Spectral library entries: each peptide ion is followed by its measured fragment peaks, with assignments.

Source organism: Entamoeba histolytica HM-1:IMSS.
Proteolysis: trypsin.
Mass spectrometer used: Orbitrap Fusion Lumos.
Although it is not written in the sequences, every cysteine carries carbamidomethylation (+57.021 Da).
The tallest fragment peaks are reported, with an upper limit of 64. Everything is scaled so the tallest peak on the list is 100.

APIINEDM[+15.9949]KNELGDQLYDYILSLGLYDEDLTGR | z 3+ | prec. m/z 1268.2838
{1138.537, 100} "y10";
{1338.651, 72} "y12";
{1451.734, 54} "y13";
{1038.481, 31} "b18++";
{1251.626, 30} "y11";
{968.429, 24} "y8";
{1081.512, 22} "y9";
{690.342, 19} "y6";
{1564.827, 18} "y14";
{1120.517, 18} "y10-H2O";
{282.182, 16} "b3";
{446.272, 14} "y4";
{2005.969, 14} "y17";
{395.266, 13} "b4";
{1727.886, 13} "y15";
{1384.677, 13} "b12";
{1842.918, 12} "y16";
{805.372, 12} "y7";
{1002.959, 10};
{357.177, 10} "internal INE";
{1111.497, 9} "b19-NH3++";
{779.367, 9} "b14++ 13C";
{842.904, 8} "b15++";
{1271.589, 8} "b11";
{1844.944, 8};
{1162.555, 8};
{277.155, 8} "internal LY";
{3165.253, 8};
{1096.991, 8};
{1120.011, 7} "b19++";
{778.868, 7} "b14++";
{1106.024, 7};
{2732.784, 7};
{1933.337, 7};
{1736.874, 7};
{1384.150, 7};
{1082.206, 7};
{1594.841, 6};
{379.770, 6};
{398.213, 6};
{324.227, 6} "internal PII";
{331.637, 6};
{421.844, 6};
{385.177, 6};
{350.574, 5};
{590.138, 5};
{414.203, 5};
{409.920, 5}
Conf.: 0.99

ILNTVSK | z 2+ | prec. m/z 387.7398
{86.096, 100} "L/I immonium";
{175.119, 76};
{84.081, 39} "K-NH3 immonium";
{129.102, 33} "y1-H2O";
{110.071, 31};
{371.204, 26};
{195.087, 24};
{221.145, 23};
{244.213, 23};
{147.113, 21} "y1";
{272.136, 21};
{199.180, 21} "a2";
{548.304, 16} "y5";
{130.086, 16} "y1-NH3";
{661.387, 16} "y6";
{102.055, 14};
{300.203, 14};
{84.044, 14};
{581.328, 14};
{354.178, 12};
{234.145, 11} "y2";
{353.192, 10};
{167.093, 10};
{450.282, 10};
{158.092, 9};
{342.156, 9};
{575.302, 9};
{214.118, 8};
{579.323, 8};
{335.192, 8};
{178.061, 7};
{244.166, 7};
{370.220, 7};
{237.135, 6};
{312.662, 6};
{434.261, 6} "y4";
{120.081, 6};
{356.721, 6};
{481.204, 6};
{397.291, 6};
{105.070, 5};
{136.076, 5};
{382.137, 5};
{143.118, 5};
{166.061, 5};
{115.086, 5};
{216.098, 5};
{199.150, 5};
{370.690, 4};
{227.175, 4} "b2";
{546.290, 4};
{112.087, 4};
{248.160, 4};
{322.186, 4};
{417.246, 4};
{87.055, 4} "N immonium";
{359.697, 4};
{532.251, 4};
{439.193, 4};
{175.109, 4};
{187.108, 4};
{197.128, 4};
{83.073, 3};
{225.645, 3}
Conf.: 0.98